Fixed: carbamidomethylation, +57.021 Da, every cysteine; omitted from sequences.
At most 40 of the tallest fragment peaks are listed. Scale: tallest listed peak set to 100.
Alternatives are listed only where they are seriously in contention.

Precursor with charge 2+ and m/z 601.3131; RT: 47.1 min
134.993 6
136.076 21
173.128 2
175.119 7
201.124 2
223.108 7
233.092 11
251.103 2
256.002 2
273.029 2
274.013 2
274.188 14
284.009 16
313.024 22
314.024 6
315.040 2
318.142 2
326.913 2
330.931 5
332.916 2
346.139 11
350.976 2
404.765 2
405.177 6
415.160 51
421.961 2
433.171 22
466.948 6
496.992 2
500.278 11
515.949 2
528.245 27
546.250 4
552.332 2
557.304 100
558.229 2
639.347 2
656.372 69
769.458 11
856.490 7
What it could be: {"[Gln->pyro-Glu]-QAYSLVGPEVR": 0.99}
Formula: C54H84N14O17
From protein: CXADR-like membrane protein (CLMP, Q9H6B4)
Position in protein: 331-341
Taxon: Homo sapiens
Precursor neutral mass: 1200.612 Da
Order not shown by the fragments: Q1-Y3, P8-E9
Peak annotations:
134.993 6 unassigned
136.076 21 imm(Y)
173.128 2 internal SL-28
175.119 7 y1
201.124 2 internal SL
223.108 7 internal YS-28
233.092 11 internal YS-18
251.103 2 internal YS
256.002 2 unassigned
273.029 2 unassigned
274.013 2 unassigned
274.188 14 y2
284.009 16 unassigned
313.024 22 unassigned
314.024 6 unassigned
315.040 2 unassigned
318.142 2 a3
326.913 2 unassigned
330.931 5 unassigned
332.916 2 unassigned
346.139 11 b3
350.976 2 unassigned
404.765 2 unassigned
405.177 6 a4
415.160 51 b4-18
421.961 2 unassigned
433.171 22 b4
466.948 6 unassigned
496.992 2 unassigned
500.278 11 y4
515.949 2 unassigned
528.245 27 b5-18
546.250 4 b5
552.332 2 unassigned
557.304 100 y5
558.229 2 unassigned
639.347 2 y6-17
656.372 69 y6
769.458 11 y7
856.490 7 y8

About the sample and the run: The sample analysed here came from Homo sapiens. These are HCD spectra.